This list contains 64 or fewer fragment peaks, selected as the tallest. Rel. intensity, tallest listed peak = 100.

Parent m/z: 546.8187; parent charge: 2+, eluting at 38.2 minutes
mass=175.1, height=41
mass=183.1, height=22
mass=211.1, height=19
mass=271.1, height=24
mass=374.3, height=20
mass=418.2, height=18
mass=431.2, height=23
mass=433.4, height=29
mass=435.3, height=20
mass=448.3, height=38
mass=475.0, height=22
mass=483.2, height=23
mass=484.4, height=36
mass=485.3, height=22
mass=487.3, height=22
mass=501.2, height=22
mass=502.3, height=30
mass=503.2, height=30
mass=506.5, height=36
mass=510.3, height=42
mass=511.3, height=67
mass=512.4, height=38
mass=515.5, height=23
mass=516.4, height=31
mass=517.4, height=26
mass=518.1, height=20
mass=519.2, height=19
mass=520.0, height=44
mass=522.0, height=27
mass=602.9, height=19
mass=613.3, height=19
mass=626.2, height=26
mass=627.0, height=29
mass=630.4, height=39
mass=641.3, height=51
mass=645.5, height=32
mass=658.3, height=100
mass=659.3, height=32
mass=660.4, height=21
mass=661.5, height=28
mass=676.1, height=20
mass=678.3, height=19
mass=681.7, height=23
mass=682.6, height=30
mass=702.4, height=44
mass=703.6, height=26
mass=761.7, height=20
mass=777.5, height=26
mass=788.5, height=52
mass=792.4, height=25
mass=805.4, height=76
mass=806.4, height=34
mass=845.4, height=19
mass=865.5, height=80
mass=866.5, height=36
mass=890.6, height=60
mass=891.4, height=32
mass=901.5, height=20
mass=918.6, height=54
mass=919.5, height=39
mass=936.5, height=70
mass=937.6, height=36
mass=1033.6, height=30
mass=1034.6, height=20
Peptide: RAYGPLFLR
Confidence: 99%
PTMs: none; Elemental formula: C52H81N15O11; Precursor error: -1.1 ppm; Explained intensity: 43%; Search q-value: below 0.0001; From protein: Matrix remodeling-associated protein 8 (MXRA8, Q9BRK3); Location: 232-240; Observed mass: 1091.623 Da; Stretches of unproven order: P5-L6
Matched peaks:
175.1 → y1
435.3 → y3
645.5 → y5
702.4 → y6
865.5 → y7
433.4 → y7(2+)
936.5 → y8
448.3 → b4
658.3 → b6
805.4 → b7
918.6 → b8
271.1 → y2-NH3
418.2 → y3-NH3
211.1 → b2-NH3
374.3 → b3-NH3
431.2 → b4-NH3
901.5 → b8-NH3
659.3 → b6 13C
703.6 → y6 13C
806.4 → b7 13C
866.5 → y7 13C
919.5 → b8 13C
937.6 → y8 13C

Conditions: Source organism: Homo sapiens. Sample conditions: strain: endometrial stromal cells from menstrual blood; material: conditioned medium (secretome); treatment: untreated (young control); medium: serum-free DMEM/F12, 16 h conditioning. Protein digestion was performed with trypsin. The measurements were made on LTQ Orbitrap Velos. Low-resolution MS/MS; allow 0.5 m/z on fragment masses.